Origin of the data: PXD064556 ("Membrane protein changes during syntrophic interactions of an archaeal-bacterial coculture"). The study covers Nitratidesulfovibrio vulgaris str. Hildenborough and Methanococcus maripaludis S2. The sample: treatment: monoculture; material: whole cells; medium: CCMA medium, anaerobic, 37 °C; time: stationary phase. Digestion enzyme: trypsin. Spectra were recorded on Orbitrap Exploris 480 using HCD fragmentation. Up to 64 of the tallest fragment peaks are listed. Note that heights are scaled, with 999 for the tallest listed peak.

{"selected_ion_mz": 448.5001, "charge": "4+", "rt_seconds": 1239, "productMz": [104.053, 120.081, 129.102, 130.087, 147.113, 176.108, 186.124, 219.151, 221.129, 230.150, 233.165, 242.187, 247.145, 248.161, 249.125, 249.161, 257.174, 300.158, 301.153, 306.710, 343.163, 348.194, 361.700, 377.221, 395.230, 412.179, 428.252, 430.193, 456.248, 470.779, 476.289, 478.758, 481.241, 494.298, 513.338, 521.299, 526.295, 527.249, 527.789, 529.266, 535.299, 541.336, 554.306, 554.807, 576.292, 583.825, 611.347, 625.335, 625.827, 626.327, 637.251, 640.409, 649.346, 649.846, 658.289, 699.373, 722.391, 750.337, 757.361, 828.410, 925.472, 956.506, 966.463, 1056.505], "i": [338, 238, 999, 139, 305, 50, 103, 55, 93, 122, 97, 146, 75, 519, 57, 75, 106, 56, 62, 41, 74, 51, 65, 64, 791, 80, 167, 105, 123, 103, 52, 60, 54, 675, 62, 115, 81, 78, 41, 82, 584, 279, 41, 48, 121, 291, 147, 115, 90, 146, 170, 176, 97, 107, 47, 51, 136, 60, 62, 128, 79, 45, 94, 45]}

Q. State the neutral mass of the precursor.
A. Taking the proton mass 1.00728 off the m/z and then multiplying by 4 gives 1789.971 Da.

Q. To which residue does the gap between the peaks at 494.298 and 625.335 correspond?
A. For a gap of 131.037, the match is methionine (M), with residue mass 131.040.

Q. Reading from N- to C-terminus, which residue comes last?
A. Residue: lysine (K).

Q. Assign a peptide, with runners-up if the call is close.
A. IKGEIVGKDEPMVFTK (99%)

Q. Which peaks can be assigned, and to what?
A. 147.113 [y1] | 248.161 [y2] | 395.230 [y3] | 494.298 [y4] | 625.335 [y5] | 722.391 [y6] | 361.700 [y6 2+] | 966.463 [y8] | 576.292 [y10 2+] | 625.827 [y11 2+] | 242.187 [b2] | 428.252 [b4] | 541.336 [b5] | 640.409 [b6] | 470.779 [b9 2+] | 535.299 [b10 2+] | 583.825 [b11 2+] | 649.346 [b12 2+] | 129.102 [y1-H2O] | 130.087 [y1-NH3] | 230.150 [y2-H2O] | 377.221 [y3-H2O] | 476.289 [y4-H2O] | 526.295 [b10-H2O 2+] | 513.338 [a5] | 186.124 [int. KG] | 219.151 [int. VF-CO] | 221.129 [int. FT-CO] | 247.145 [int. VF] | 249.125 [int. FT] | 300.158 [int. GEI] | 301.153 [int. GKD] | 348.194 [int. VFT] | 430.193 [int. GKDE] | 104.053 [imm(M)] | 120.081 [imm(F)] | 649.846 [b12 2+ isotope]

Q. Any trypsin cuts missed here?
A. Yes: after K2 and K8 (2 in all).

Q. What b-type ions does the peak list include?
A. b2, b4, b5, b6, b9, b10, b11 and b12.

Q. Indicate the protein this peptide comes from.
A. Large ribosomal subunit protein eL20 (rpl18a, Q6M157, Methanococcus maripaludis), residues 7 to 22.

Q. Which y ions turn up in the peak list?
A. y1, y2, y3, y4, y5, y6, y8, y10 and y11.